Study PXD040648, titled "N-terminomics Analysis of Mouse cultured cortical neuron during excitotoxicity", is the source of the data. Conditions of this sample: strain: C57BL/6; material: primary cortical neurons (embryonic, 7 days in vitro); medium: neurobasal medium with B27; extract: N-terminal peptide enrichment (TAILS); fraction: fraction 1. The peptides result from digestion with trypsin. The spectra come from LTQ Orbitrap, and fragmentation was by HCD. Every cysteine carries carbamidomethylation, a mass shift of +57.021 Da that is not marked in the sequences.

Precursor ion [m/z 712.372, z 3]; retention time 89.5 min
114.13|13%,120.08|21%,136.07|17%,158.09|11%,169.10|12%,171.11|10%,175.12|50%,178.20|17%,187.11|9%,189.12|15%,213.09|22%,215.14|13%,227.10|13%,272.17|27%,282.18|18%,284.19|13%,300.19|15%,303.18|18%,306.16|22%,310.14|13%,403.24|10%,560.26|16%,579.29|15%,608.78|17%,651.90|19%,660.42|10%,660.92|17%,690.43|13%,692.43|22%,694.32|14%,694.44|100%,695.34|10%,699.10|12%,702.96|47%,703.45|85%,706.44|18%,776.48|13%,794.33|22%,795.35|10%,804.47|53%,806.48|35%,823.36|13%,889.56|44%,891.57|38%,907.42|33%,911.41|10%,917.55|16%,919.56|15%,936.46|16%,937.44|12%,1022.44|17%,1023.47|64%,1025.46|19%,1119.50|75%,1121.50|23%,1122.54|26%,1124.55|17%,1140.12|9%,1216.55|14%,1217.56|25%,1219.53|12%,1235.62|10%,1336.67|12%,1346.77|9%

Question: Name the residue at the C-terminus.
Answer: Residue: arginine (R).

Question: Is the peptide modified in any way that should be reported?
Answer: Yes, a deuterated dimethyl label on the N-terminus.

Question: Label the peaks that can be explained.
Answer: imm F at 120.08; y1-NH3 at 158.09; y1 at 175.12; y2 at 306.16; internal PPD at 310.14; y9²⁺ at 560.26; y10²⁺ at 608.78; b6 at 692.43; y6 at 794.33; b7 at 806.48; a8 at 891.57; y7 at 907.42; b8 at 919.56; y8 at 1022.44; y9 at 1119.50; y10 at 1216.55

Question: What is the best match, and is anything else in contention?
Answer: {"(me2+4)-SRLFVGNLPPDITEEEMR": "90%"}

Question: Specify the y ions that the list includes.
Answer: y1, y2, y6, y7, y8, y9 and y10.